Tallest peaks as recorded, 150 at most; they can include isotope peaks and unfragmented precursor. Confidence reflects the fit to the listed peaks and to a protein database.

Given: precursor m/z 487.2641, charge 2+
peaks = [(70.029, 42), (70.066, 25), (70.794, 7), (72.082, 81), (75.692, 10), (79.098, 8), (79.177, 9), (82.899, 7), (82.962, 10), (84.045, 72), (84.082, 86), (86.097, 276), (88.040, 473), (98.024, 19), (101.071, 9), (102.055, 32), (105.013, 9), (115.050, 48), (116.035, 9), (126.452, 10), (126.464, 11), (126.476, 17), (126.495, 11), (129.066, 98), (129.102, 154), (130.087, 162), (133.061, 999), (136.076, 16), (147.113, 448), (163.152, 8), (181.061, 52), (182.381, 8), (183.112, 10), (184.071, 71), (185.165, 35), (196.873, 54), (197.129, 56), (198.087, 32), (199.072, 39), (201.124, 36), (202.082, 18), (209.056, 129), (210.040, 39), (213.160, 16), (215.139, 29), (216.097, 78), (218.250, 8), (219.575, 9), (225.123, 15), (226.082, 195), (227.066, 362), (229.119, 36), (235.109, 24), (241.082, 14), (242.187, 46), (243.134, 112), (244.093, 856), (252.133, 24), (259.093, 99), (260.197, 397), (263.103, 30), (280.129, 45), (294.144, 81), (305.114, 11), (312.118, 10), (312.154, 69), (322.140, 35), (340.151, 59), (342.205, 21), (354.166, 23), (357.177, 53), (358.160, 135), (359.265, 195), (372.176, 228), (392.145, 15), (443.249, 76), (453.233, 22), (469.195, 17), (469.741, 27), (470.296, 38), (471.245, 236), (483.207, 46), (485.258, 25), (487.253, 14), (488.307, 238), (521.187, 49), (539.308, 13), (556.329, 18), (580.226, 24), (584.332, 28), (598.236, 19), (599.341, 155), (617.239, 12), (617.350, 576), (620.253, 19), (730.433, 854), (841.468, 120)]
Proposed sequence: DQLEEVIK (0.98)
Modified residues: none
Formula: C42H72N10O16
Error: +0.9 ppm
Matched intensity: 71%
Backbone bonds with an ion: 5 of 7
Source protein: Histidinol-phosphatase (SMACR_00763, A0A8S8ZXN0)
Location: 19-26
Protein's organism: Sordaria macrospora
Measured neutral mass: 972.514 Da
Residues whose order the peaks leave open: D1-Q2
Interpreted peaks:
72.082,imm(V)
84.045,imm(E-H2O)
84.082,imm(K-NH3)
86.097,imm(L/I)
88.040,a1
101.071,imm(Q)
102.055,imm(E)
129.102,y1-H2O
130.087,y1-NH3
147.113,y1
185.165,internal-VI-CO
201.124,internal-EV-CO
213.160,internal-VI
215.139,internal-LE-CO
216.097,a2
225.123,internal-LE-H2O
226.082,b2-H2O
227.066,b2-NH3
229.119,internal-EV
241.082,internal-EE-H2O
242.187,y2-H2O
243.134,internal-LE
244.093,b2
259.093,internal-EE
260.197,y2
340.151,b3-NH3
342.205,internal-EVI
354.166,internal-LEE-H2O
357.177,b3
358.160,internal-EEV
359.265,y3
372.176,internal-LEE
469.195,b4-NH3
470.296,y4-H2O
471.245,internal-LEEV
598.236,b5-NH3
599.341,y5-H2O
617.350,y5
730.433,y6
841.468,y7-NH3

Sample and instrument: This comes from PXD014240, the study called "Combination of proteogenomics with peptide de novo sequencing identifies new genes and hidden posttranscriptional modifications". Sample origin: Sordaria macrospora. The sample: strain: R19027 (wild type); genotype: wild type; genome: PRJNA391581; material: mycelium; time: 7 days; medium: BMM liquid medium; method: trypsin digestion, pH 8. The proteins had been digested by trypsin.